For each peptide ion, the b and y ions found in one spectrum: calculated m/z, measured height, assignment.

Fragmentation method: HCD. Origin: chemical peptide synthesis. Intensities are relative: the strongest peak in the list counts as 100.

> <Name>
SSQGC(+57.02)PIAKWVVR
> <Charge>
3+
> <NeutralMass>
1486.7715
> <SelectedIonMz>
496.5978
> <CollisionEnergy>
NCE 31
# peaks
175.071 = 26 b2, 175.119 = 16 y1, 274.187 = 7 y2
344.219 = 5 y5^2, 373.256 = 12 y3, 379.737 = 10 y6^2
436.279 = 3 y7^2, 484.806 = 98 y8^2, 559.335 = 37 y4
564.821 = 18 y9^2, 593.332 = 100 y10^2, 657.361 = 40 y11^2
687.430 = 20 y5, 700.877 = 11 y12^2, 758.467 = 43 y6
871.551 = 7 y7, 968.604 = 65 y8
END

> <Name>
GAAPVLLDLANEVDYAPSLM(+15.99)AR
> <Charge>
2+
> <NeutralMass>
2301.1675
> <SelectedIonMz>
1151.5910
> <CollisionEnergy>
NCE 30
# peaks
175.119 = 12 y1, 246.156 = 8 y2, 297.156 = 18 b4
393.191 = 12 y3, 396.224 = 28 b5, 509.308 = 37 b6
622.392 = 19 b7, 690.360 = 100 y6, 737.419 = 13 b8
761.397 = 43 y7, 850.503 = 15 b9, 921.540 = 15 b10
924.461 = 31 y8, 1039.488 = 35 y9, 1138.556 = 35 y10
1164.626 = 12 b12, 1267.599 = 21 y11, 1381.642 = 39 y12
1452.679 = 46 y13, 1565.763 = 17 y14, 1680.790 = 30 y15
1793.874 = 14 y16
END

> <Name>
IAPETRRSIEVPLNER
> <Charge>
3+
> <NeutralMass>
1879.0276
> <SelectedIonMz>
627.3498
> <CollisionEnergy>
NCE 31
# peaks
175.119 = 64 y1, 185.128 = 27 b2, 304.162 = 3 y2
314.674 = 18 y5^2, 364.208 = 2 y6^2, 412.741 = 11 b7^2
418.204 = 4 y3, 456.257 = 8 b8^2, 512.271 = 5 b5
512.799 = 5 b9^2, 531.289 = 4 y4, 577.320 = 100 b10^2
606.838 = 7 y10^2, 626.854 = 58 b11^2, 628.341 = 58 y5
668.373 = 2 b6, 675.380 = 3 b12^2, 684.889 = 2 y11^2
727.410 = 29 y6, 731.922 = 13 b13^2, 735.413 = 6 y12^2
788.944 = 18 b14^2, 799.934 = 2 y13^2, 848.460 = 28 y14^2
853.465 = 37 b15^2, 856.452 = 5 y7, 883.979 = 5 y15^2
1056.568 = 6 y9
END

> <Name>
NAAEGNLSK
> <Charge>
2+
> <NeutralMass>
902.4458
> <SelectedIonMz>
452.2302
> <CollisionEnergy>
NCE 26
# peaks
147.113 = 17 y1, 186.087 = 34 b2, 234.145 = 13 y2
257.124 = 4 b3, 518.293 = 29 y5, 647.336 = 39 y6
718.373 = 100 y7, 789.410 = 25 y8
END

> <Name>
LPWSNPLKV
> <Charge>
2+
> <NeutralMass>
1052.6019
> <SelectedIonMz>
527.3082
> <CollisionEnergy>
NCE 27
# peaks
118.086 = 2 y1, 211.144 = 9 b2, 246.181 = 11 y2
359.265 = 1 y3, 397.223 = 3 b3, 422.240 = 5 y7^2
456.318 = 5 y4, 468.769 = 1 b8^2, 470.766 = 100 y8^2
484.255 = 1 b4, 598.298 = 12 b5, 657.393 = 11 y6
695.351 = 8 b6, 808.435 = 22 b7, 843.472 = 29 y7
936.530 = 2 b8, 940.525 = 12 y8
END

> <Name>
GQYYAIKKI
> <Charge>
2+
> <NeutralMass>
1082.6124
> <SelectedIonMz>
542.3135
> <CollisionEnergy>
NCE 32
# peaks
132.102 = 7 y1, 186.087 = 100 b2, 260.197 = 34 y2
349.151 = 20 b3, 368.242 = 4 y6^2, 388.292 = 34 y3
449.773 = 16 y7^2, 501.376 = 12 y4, 512.214 = 2 b4
513.803 = 2 y8^2, 572.413 = 32 y5, 583.251 = 7 b5
696.335 = 2 b6, 735.476 = 36 y6, 898.540 = 44 y7
952.525 = 2 b8
END

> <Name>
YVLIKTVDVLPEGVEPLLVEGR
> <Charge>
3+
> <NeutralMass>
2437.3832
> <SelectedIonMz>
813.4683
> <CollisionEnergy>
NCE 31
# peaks
175.119 = 4 y1, 232.140 = 9 y2, 263.139 = 14 b2
361.183 = 11 y3, 376.223 = 13 b3, 392.240 = 12 y7^2
456.761 = 2 y8^2, 460.251 = 13 y4, 466.776 = 4 b8^2
489.307 = 5 b4, 516.310 = 3 b9^2, 572.852 = 2 b10^2
573.336 = 13 y5, 617.402 = 2 b5, 647.854 = 63 y12^2
686.420 = 6 y6, 704.396 = 4 y13^2, 714.411 = 2 b13^2
718.450 = 3 b6, 783.472 = 100 y7, 817.518 = 4 b7
912.515 = 39 y8, 932.545 = 13 b8, 1011.583 = 8 y9
1031.614 = 25 b9, 1068.605 = 31 y10, 1144.698 = 29 b10
1197.647 = 11 y11, 1294.700 = 43 y12, 1427.814 = 2 b13
END

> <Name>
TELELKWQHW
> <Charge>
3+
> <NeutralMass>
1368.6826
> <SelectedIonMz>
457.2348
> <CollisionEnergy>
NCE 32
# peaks
205.097 = 29 y1, 231.098 = 69 b2, 342.156 = 100 y2
392.698 = 17 y5^2, 449.240 = 27 y6^2, 470.215 = 20 y3
473.224 = 5 b4, 513.761 = 12 y7^2, 570.303 = 30 y8^2
634.825 = 11 y9^2, 656.294 = 60 y4, 784.389 = 49 y5
897.473 = 44 y6, 1026.516 = 17 y7
END

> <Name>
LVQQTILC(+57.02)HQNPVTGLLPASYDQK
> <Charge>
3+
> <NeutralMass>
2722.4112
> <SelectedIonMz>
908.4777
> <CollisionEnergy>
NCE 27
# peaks
147.113 = 1 y1, 213.160 = 8 b2, 275.171 = 6 y2
341.218 = 9 b3, 390.198 = 3 y3, 404.695 = 5 y7^2
461.237 = 2 y8^2, 469.277 = 4 b4, 553.262 = 6 y4
570.325 = 5 b5, 611.324 = 2 b10^2, 640.294 = 6 y5
668.346 = 20 b11^2, 683.409 = 3 b6, 694.875 = 7 y13^2
711.331 = 3 y6, 716.872 = 7 b12^2, 751.896 = 1 y14^2
766.406 = 8 b13^2, 796.493 = 1 b7, 808.384 = 100 y7
815.925 = 1 y15^2, 816.930 = 5 b14^2, 845.441 = 5 b15^2
884.455 = 5 y16^2, 901.983 = 5 b16^2, 921.468 = 22 y8
958.525 = 3 b17^2, 964.470 = 5 y17^2, 1021.012 = 6 y18^2
1034.552 = 5 y9, 1077.554 = 6 y19^2, 1091.573 = 20 y10
1093.582 = 4 b9, 1128.078 = 9 y20^2, 1192.621 = 46 y11
1221.641 = 4 b10, 1256.137 = 4 y22^2, 1291.689 = 2 y12
1335.684 = 15 b11, 1388.742 = 10 y13, 1502.785 = 2 y14
1531.805 = 1 b13
END

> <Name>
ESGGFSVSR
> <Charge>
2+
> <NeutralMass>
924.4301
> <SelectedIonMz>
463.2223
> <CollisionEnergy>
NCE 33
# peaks
175.119 = 10 y1, 217.082 = 4 b2, 262.151 = 25 y2
298.164 = 5 y5^2, 361.219 = 22 y3, 398.701 = 1 y8^2
448.251 = 100 y4, 595.320 = 25 y5, 652.341 = 18 y6
709.363 = 46 y7, 796.395 = 12 y8
END

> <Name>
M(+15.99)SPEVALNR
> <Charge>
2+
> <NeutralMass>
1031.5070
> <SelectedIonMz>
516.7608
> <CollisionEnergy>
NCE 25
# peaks
175.119 = 1 y1, 235.075 = 50 b2, 289.162 = 4 y2
332.127 = 1 b3, 399.727 = 85 y7^2, 402.246 = 6 y3
443.243 = 2 y8^2, 461.170 = 3 b4, 473.283 = 19 y4
560.238 = 3 b5, 572.352 = 13 y5, 631.276 = 2 b6
701.394 = 6 y6, 744.360 = 1 b7, 798.447 = 100 y7
885.479 = 7 y8
END

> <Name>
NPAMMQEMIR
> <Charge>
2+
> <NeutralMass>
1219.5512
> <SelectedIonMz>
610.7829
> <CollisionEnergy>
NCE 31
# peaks
175.119 = 23 y1, 212.103 = 45 b2, 283.140 = 27 b3
288.203 = 38 y2, 404.196 = 2 y6^2, 414.181 = 8 b4
419.243 = 11 y3, 469.716 = 2 y7^2, 548.286 = 19 y4
553.761 = 32 y9^2, 676.345 = 48 y5, 807.385 = 81 y6
938.426 = 100 y7, 1009.463 = 51 y8, 1106.516 = 12 y9
END